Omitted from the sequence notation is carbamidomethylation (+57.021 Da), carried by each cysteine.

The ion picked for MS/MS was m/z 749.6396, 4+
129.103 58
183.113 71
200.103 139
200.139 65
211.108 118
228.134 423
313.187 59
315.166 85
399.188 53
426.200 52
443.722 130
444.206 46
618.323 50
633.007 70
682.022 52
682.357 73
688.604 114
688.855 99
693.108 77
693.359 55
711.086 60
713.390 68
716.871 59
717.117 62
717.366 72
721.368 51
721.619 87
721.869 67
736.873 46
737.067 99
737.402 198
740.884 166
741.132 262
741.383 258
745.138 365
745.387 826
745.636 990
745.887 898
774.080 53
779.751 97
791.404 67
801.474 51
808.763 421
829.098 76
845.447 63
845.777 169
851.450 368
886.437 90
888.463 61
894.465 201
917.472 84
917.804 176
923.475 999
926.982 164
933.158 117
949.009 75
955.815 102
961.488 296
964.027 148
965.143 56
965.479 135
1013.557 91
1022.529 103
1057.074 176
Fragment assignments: {"801.47": "y7", "949.01": "y17²⁺", "633.01": "y17³⁺", "713.39": "y19³⁺ +LQ", "737.07": "y20³⁺ +A", "779.75": "y21³⁺ +Q", "808.76": "y22³⁺ +S", "851.45": "y23³⁺ +Q", "894.47": "y24³⁺ +E", "923.48": "y25³⁺ +S", "961.49": "y26³⁺ +N", "721.37": "y26⁴⁺", "228.13": "b2 +LN", "315.17": "b3 +S", "444.21": "b4 +E", "129.10": "y1-H2O", "211.11": "b2-NH3", "426.20": "b4-H2O", "200.14": "a2", "745.14": "prec-H2O⁴⁺", "745.39": "prec-NH3⁴⁺", "200.10": "int(QA)", "313.19": "int(QAL)", "721.62": "y26⁴⁺+i", "721.87": "y26⁴⁺+2i", "737.40": "y20³⁺+i", "745.64": "prec-NH3⁴⁺+i", "745.89": "prec-NH3⁴⁺+2i"}
Peptide candidates:
- LNSEQSQALQHQQETGSSLKEAEVLLK (prob. 90%)
Formula: C126H211N37O47
Monoisotopic mass: 2994.5258 Da
Stretches of unproven order: L9-Q10, H11-K20, E21-K27

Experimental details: Conditions of this sample: run type: standard. For these spectra the fragmentation method was HCD. No biological sample was used; the peptides were synthesised.